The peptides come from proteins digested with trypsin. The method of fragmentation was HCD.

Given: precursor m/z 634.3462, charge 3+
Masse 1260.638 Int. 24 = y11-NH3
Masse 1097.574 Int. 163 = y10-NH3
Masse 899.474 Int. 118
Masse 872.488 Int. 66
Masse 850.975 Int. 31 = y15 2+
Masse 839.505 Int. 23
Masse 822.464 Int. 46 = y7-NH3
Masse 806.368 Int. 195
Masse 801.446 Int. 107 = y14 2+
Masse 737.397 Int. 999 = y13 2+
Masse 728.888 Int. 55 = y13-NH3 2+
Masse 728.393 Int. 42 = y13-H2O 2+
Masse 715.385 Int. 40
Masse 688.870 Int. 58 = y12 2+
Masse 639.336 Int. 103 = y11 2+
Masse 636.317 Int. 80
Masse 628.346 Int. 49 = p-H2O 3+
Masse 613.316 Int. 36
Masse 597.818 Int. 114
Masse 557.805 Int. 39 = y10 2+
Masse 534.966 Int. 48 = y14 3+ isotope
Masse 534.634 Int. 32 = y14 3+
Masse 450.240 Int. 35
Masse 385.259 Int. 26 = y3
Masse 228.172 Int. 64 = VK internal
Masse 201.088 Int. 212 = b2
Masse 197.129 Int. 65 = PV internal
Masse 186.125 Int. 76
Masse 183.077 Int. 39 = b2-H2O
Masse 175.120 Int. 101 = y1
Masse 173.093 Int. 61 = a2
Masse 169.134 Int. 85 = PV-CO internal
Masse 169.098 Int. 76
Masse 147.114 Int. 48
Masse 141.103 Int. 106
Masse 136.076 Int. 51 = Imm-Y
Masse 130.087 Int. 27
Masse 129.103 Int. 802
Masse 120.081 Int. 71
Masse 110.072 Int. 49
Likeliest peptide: EAVKPVYSSTPSNRPLR (confidence 99%)
Mods: none | Calculated monoisotopic mass: 1900.0167 Da | Precursor error: +0.1 ppm | Explained intensity: 56% | Backbone bonds with an ion: 8 of 16 | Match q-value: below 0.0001 | Precursor neutral mass: 1900.017 Da